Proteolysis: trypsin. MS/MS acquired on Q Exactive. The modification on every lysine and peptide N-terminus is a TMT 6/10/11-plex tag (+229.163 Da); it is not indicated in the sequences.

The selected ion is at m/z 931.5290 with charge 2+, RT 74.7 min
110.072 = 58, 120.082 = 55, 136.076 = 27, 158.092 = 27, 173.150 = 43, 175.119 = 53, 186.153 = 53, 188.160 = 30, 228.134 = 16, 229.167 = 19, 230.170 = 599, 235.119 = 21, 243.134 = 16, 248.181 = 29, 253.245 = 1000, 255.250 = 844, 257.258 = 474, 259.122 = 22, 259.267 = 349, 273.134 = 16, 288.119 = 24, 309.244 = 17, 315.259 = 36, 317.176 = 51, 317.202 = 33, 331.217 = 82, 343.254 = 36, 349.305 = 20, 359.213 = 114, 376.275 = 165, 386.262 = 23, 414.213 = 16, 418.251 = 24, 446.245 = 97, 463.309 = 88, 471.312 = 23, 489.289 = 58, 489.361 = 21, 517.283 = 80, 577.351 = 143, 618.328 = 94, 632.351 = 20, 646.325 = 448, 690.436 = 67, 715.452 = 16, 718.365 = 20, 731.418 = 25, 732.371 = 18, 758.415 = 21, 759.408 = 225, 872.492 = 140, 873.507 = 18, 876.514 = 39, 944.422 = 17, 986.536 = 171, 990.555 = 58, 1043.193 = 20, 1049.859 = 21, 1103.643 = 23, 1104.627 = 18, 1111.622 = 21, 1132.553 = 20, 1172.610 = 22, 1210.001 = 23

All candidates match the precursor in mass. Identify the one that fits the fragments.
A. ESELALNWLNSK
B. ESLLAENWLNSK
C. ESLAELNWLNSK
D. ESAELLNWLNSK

D fits best. Matching b and y ions: 13 for A, 11 for B, 13 for C and 15 for D.

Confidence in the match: 99%
Explained peaks:
cleaved tag 230.170
b(4) 646.325
b(5) 759.408
b(7) 986.536
y(1) 376.275
y(3) 577.351
b(6) 872.492
b(1) 359.213
b(2) 446.245
a(4) 618.328
y(2) 463.309
a(1) 331.217
b(3) 517.283
y(4) 690.436
a(3) 489.289
y(6) 990.555
y(5) 876.514
a(5) 731.418
a(2) 418.251
internal-SAE 288.119
y(7) 1103.643
b(8) 1172.610
internal-LNW 414.213